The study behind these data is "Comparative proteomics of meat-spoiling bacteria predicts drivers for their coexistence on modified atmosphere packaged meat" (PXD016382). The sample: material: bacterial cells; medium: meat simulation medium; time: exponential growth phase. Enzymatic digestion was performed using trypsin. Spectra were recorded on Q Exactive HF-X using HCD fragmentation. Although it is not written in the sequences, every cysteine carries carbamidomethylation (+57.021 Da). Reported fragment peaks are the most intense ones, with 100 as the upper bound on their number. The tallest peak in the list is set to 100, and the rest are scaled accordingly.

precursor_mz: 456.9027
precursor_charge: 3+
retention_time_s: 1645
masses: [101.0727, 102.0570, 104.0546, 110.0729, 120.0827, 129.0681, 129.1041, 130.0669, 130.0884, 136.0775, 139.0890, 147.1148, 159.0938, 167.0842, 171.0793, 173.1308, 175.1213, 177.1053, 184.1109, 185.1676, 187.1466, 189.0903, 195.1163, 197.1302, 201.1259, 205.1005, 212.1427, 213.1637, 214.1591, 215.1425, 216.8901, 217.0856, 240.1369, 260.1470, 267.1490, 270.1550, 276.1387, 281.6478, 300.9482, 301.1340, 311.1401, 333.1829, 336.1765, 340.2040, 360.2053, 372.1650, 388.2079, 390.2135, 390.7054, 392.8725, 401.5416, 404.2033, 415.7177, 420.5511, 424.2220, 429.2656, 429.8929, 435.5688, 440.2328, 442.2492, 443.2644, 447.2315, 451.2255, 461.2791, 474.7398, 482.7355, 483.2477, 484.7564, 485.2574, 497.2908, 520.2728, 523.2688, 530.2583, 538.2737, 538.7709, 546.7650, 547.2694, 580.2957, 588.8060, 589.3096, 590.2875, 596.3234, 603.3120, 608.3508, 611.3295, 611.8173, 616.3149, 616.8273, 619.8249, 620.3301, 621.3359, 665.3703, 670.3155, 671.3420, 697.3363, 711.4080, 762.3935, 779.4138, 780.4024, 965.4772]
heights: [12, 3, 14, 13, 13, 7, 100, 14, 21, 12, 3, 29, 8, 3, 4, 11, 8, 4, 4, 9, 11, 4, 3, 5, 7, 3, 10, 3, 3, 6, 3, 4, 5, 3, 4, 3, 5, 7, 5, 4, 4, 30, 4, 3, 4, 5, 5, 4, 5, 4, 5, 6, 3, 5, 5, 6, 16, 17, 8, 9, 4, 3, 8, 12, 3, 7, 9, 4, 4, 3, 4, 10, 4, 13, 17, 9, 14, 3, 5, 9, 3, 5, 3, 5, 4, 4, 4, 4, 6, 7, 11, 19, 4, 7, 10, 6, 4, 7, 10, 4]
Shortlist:
* M(ox)KQWNGFKGEK (0.99)
Molecular formula: C61H93N17O17S | Theoretical neutral mass: 1367.6656 Da | Error: +15.1 ppm | Bond coverage: 10 of 10 | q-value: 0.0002 | Source protein: Formate acetyltransferase (pflB, A0AAW9KBM5) | Protein positions: 1-11 | Protein's organism: Carnobacterium maltaromaticum
Ions assigned: 101.07 = imm. Q | 102.06 = imm. E | 104.05 = imm. M | 120.08 = imm. F | 129.10 = y(1)-H2O+ | 130.07 = y(2)-NH3++ | 130.09 = y(1)-NH3+ | 147.11 = y(1)+ | 159.09 = imm. W | 212.14 = b(2)-CH4SO+ | 276.14 = b(2)+ | 333.18 = y(3)+ | 340.20 = b(3)-CH4SO+ | 372.17 = b(6)-H2O++ | 390.21 = y(7)++ | 404.20 = b(3)+ | 435.57 = parent-CH4SO+++ | 443.26 = y(4)-H2O+ | 451.23 = parent-NH3+++ | 461.28 = y(4)+ | 474.74 = y(8)-NH3++ | 483.25 = y(8)++ | 538.27 = y(9)-H2O++ | 538.77 = y(9)-NH3++ | 547.27 = b(9)++ | 590.29 = b(4)+ | 608.35 = y(5)+ | 611.33 = y(10)++ | 665.37 = y(6)+ | 762.39 = y(7)-NH3+ | 779.41 = y(7)+ | 965.48 = y(8)+